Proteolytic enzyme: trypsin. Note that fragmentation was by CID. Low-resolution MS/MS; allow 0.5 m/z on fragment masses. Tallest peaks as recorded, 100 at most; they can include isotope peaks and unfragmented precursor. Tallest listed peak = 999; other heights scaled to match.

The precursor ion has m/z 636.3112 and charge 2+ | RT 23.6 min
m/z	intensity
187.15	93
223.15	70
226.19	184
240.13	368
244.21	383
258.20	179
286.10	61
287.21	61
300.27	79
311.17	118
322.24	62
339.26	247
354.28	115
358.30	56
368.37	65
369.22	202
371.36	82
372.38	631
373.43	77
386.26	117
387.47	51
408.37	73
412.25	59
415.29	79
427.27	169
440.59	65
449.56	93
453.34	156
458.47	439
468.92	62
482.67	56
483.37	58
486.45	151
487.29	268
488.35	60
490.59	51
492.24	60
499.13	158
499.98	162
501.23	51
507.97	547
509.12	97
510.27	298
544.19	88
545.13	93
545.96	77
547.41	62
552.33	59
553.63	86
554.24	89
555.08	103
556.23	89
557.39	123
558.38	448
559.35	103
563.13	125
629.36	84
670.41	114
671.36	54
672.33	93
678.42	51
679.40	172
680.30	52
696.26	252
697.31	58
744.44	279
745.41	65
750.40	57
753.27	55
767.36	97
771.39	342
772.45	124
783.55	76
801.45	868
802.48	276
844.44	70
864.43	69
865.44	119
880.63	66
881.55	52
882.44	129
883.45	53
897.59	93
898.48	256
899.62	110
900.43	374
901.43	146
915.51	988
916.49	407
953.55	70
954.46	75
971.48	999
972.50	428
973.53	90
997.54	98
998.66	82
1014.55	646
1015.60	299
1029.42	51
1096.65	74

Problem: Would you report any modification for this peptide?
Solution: The answer is no.

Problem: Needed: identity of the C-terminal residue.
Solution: K, lysine.

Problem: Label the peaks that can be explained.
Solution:
244.21 y2
372.38 y3
487.29 y4
558.38 y5
629.36 y6
744.44 y7
801.45 y8
915.51 y9
458.47 y9²⁺
1014.55 y10
507.97 y10²⁺
258.20 b2
900.43 b9
226.19 y2-H2O
354.28 y3-H2O
898.48 y9-NH3
997.54 y10-NH3
240.13 b2-H2O
339.26 b3-H2O
453.34 b4-H2O
510.27 b5-H2O
696.26 b7-H2O
767.36 b8-H2O
882.44 b9-H2O
373.43 y3 iso1
488.35 y4 iso1
559.35 y5 iso1
745.41 y7 iso1
802.48 y8 iso1
899.62 y9-NH3 iso1
901.43 b9 iso1
916.49 y9 iso1
1015.60 y10 iso1

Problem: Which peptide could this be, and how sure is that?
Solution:
- EQVNGDAADKPK | fairly confident